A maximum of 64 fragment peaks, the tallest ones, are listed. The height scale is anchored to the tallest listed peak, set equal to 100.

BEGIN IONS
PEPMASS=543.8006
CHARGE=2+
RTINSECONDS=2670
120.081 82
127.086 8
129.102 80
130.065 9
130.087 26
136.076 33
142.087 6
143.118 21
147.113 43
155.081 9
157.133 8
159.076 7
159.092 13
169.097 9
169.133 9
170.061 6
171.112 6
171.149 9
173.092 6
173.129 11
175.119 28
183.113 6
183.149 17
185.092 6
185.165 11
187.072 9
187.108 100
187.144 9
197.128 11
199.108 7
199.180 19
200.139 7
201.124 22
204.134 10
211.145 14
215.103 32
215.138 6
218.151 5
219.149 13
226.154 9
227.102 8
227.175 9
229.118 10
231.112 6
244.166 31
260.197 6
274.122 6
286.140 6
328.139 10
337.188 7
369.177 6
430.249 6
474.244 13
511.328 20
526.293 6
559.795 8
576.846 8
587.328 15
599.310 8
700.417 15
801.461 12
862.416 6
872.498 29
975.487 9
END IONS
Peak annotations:
129.102  y(1)-H2O+
130.087  y(1)-NH3+
147.113  y(1)+
159.092  immonium W
187.108  a(2)+
215.103  b(2)+
286.140  b(3)+
337.188  y(2)+
369.177  b(4)-H2O+
474.244  y(3)+
587.328  y(4)+
700.417  y(5)+
801.461  y(6)+
872.498  y(7)+
Plausible peptides: {"DVATILHW[+3.9949]K": "90%"}
Theoretical neutral mass: 1085.5869 Da
Precursor mass error: -0.3 ppm
Explained intensity: 40%
Bond coverage: 7 of 8
Observed mass: 1085.587 Da

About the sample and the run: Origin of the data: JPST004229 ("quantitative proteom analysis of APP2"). The biological source of the sample is Arabidopsis thaliana. The peptides result from digestion with trypsin. How were the spectra acquired? On Orbitrap Exploris 480, using HCD.